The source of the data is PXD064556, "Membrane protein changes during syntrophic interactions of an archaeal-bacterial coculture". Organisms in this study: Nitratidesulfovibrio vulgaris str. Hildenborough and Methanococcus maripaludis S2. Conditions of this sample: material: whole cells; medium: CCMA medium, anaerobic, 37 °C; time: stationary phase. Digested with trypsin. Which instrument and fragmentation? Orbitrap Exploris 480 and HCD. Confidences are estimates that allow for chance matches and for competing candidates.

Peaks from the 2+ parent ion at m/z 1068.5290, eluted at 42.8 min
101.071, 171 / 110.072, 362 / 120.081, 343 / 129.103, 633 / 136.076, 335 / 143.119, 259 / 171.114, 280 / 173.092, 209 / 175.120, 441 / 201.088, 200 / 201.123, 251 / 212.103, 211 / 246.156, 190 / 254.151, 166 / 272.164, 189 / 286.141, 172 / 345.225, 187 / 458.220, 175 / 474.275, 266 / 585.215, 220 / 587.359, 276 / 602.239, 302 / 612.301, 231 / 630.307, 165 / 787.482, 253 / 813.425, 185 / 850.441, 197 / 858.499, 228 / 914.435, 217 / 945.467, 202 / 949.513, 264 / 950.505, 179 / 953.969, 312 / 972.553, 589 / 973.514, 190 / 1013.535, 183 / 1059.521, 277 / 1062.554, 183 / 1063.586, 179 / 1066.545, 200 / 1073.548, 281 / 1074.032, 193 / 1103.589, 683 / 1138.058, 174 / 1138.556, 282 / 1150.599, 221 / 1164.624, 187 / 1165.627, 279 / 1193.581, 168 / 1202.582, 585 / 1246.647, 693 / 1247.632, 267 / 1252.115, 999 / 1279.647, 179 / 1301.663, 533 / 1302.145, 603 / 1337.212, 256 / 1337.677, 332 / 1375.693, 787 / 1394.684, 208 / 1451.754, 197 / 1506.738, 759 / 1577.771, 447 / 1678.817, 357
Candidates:
- VGETATAMEE[Methyl]MNATVLEVAR | probable, 90%
Calculated mass: 2135.0239 Da
Mass error: +9.2 ppm
Share of listed intensity explained: 41%
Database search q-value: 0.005
Species: Nitratidesulfovibrio vulgaris
Precursor neutral mass: 2135.043 Da
Order not shown by the fragments: V1-E3, T4-A5, T14-V15
Labelled peaks: 129.103 -> a2; 175.120 -> y1; 246.156 -> y2; 254.151 -> internal ATV-18; 272.164 -> internal ATV; 286.141 -> b3; 345.225 -> y3; 458.220 -> b5; 474.275 -> y4; 587.359 -> y5; 612.301 -> b7-18; 630.307 -> b7; 787.482 -> y7; 858.499 -> y8; 972.553 -> y9; 1059.521 -> precursor-18^2+; 1103.589 -> y10; 1246.647 -> y11; 1375.693 -> y12; 1506.738 -> y13; 1577.771 -> y14; 1678.817 -> y15